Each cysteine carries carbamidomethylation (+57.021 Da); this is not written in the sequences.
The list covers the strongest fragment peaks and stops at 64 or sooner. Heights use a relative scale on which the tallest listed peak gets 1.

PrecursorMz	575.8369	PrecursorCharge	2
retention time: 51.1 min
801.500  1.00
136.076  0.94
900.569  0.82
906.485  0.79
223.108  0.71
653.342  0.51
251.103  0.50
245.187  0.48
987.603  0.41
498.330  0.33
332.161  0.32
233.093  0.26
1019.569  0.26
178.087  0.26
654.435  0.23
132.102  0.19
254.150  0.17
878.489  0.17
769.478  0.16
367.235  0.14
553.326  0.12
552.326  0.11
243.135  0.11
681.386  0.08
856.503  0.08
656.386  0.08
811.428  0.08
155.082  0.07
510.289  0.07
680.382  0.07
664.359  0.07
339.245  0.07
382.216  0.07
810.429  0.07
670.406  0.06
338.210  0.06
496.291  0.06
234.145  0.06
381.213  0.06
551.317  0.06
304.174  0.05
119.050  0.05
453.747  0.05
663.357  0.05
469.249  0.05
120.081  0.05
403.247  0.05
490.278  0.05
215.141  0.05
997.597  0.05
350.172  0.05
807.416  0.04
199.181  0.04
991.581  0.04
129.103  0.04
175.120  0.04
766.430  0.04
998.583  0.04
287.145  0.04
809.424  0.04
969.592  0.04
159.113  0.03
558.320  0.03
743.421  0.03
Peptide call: YSVFRPGVLL
Confidence in the match: 99%
Elemental formula: C56H87N13O13; Calculated mass: 1149.6546 Da; Error: +4.0 ppm; Matched intensity: 78%; Cleavages seen: 8 of 9; Protein match: Protein HTATIP2 (HTATIP2, Q9BUP3); Protein's organism: Homo sapiens; Precursor neutral mass: 1149.659 Da
Fragment assignments: 120.081 [imm F] | 132.102 [y1] | 136.076 [imm Y] | 155.082 [int. PG] | 223.108 [a2] | 233.093 [b2-18] | 245.187 [y2] | 251.103 [b2] | 254.150 [int. PGV] | 332.161 [b3-18] | 350.172 [b3] | 367.235 [int. PGVL] | 403.247 [int. VFR] | 453.747 [b8^2] | 490.278 [int. SVFR] | 498.330 [y5] | 510.289 [b9^2] | 653.342 [b5] | 654.435 [y6] | 801.500 [y7] | 807.416 [b7] | 878.489 [a8] | 900.569 [y8] | 906.485 [b8] | 969.592 [y9-18] | 987.603 [y9] | 991.581 [a9] | 1019.569 [b9]

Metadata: Sample origin: Homo sapiens. Fragmentation | HCD.